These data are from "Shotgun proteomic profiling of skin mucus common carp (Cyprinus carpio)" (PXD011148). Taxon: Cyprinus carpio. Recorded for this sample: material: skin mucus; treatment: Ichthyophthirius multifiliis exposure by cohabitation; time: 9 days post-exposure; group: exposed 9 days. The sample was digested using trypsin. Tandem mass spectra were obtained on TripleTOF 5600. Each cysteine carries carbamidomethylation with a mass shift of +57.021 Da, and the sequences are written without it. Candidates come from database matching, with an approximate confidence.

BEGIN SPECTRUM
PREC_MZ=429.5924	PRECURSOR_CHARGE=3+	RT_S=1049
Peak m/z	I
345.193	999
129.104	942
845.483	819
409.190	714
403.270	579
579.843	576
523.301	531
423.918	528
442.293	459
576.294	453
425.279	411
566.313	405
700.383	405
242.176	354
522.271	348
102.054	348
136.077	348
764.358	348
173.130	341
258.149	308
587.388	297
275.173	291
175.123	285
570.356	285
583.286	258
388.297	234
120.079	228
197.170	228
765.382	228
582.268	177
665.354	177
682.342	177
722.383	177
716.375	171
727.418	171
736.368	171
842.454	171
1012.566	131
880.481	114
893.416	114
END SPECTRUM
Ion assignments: 275.173 y2 +QK, 403.270 y3 +K, 587.388 y5 +AL, 845.483 y7 +EE, 523.301 y9^2 +TV, 579.843 y10^2 +L, 700.383 b6, 129.104 y1-H2O, 258.149 y2-NH3, 570.356 y5-NH3, 425.279 b4-NH3, 423.918 precursor-NH3^3
Top hit: KLTVEEALKQK
Estimated confidence: high, 99%
Precursor error: -4.0 ppm | Matched intensity: 42% | Bonds covered: 6 of 10 | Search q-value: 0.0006 | Residues the ladder does not order: T3-V4, A7-L8, Q10-K11